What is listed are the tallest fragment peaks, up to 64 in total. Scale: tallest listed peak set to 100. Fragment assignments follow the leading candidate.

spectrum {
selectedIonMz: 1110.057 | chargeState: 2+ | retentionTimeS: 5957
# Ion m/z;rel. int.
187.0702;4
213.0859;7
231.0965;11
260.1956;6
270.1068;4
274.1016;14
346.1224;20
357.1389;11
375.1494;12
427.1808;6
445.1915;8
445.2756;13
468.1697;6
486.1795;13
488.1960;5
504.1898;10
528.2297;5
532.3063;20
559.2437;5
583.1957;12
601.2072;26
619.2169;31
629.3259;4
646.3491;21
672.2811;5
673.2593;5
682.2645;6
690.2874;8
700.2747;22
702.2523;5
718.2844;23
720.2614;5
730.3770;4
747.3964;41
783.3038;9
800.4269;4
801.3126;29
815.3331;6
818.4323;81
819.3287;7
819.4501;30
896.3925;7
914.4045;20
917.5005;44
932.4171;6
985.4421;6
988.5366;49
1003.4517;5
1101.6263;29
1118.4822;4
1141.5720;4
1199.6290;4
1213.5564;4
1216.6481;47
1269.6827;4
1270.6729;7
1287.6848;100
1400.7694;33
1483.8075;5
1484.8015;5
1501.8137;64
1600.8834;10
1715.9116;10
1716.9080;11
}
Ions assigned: 1287.6848 y13, 818.4323 y8, 1501.8137 y15, 988.5366 y10, 1216.6481 y12, 917.5005 y9, 747.3964 y7, 1400.7694 y14, 619.2169 b6, 1101.6263 y11, 601.2072 b6-H2O, 718.2844 b7, 700.2747 b7-H2O, 646.3491 y6, 914.4045 b9-H2O, 346.1224 internal TED, 532.3063 y5, 274.1016 b3, 445.2756 y4, 486.1795 b5-H2O, 375.1494 b4, 1716.9080 y17 isotope, 231.0965 internal ET, 357.1389 b4-H2O, 504.1898 b5, 1715.9116 y17, 1600.8834 y16, 690.2874 a7, 445.1915 internal TEDV, 213.0859 internal ET-H2O, 819.3287 b8, 985.4421 b10-H2O, 260.1956 y2, 932.4171 b9, 1484.8015 y15-NH3, 1483.8075 y15-H2O, 1003.4517 b10, 1118.4822 b11, 800.4269 y8-H2O, 1199.6290 y12-NH3, 629.3259 y6-NH3, 1269.6827 y13-H2O, 187.0702 internal GE, 1213.5564 b12-H2O
Top candidate: SGETEDVTIADLAVATNSGQIK (confidence 0.99)
Formula: C92H155N25O38; Theoretical neutral mass: 2218.0965 Da; Explained intensity: 84%; Cleavages seen: 17 of 21; Measured neutral mass: 2218.099 Da; Order not fixed by the main ion series: S1-E3, G19-Q20, I21-K22

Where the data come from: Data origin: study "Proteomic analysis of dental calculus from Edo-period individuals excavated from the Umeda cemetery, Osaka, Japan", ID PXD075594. Calculus (<10 mg) decalcified with EDTA (Tryps-IN protocol); EDTA supernatant and washed pellet fractions digested with trypsin and Lys-C, C18 StageTip cleanup; LC-MS/MS on Orbitrap Q Exactive Plus. Conditions of this sample: organism: Homo sapiens; material: dental calculus (archaeological). Digested with trypsin. For these measurements the instrument was Q Exactive Plus and fragmentation was done by HCD.